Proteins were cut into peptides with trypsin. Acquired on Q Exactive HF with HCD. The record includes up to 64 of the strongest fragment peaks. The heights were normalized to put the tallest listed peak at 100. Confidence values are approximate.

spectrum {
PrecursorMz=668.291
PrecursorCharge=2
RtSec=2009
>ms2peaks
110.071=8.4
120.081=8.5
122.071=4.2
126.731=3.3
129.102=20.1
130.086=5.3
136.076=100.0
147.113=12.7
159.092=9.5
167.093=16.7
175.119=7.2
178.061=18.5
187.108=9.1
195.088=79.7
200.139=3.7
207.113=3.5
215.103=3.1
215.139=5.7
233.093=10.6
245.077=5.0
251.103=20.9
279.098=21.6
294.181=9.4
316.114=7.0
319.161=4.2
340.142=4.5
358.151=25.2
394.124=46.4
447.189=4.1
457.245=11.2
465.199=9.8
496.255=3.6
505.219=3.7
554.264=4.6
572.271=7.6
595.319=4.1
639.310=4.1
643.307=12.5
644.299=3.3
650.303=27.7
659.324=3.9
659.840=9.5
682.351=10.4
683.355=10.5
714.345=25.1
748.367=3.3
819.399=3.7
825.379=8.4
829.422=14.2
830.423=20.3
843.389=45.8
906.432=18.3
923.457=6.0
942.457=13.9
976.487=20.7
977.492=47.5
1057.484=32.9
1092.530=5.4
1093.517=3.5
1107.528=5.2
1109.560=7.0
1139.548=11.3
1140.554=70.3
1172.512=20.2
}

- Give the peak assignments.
  147.113  y(1) +K
294.181  y(2) +F
457.245  y(3) +Y
572.271  y(4) +N(+0.98)
643.307  y(5) +A
714.345  y(6) +A
843.389  y(7) +E
942.457  y(8) +V
1057.484  y(9) +D
1172.512  y(10) +D
279.098  b(2) +YD
394.124  b(3) +D
129.102  y(1)-H2O
130.086  y(1)-NH3
554.264  y(4)-H2O
825.379  y(7)-H2O
251.103  a(2)
187.108  int DV-CO
215.103  int DV
120.081  imm F
136.076  imm Y

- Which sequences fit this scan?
  YDDVEAAN(+0.98)YFK [high, 99%]

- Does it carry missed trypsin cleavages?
  Missed sites: 0.

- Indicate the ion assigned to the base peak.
  The peak at m/z 136.076 is the ion imm Y, which here means the immonium ion of tyrosine.

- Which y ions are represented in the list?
  y1, y2, y3, y4, y5, y6, y7, y8, y9 and y10.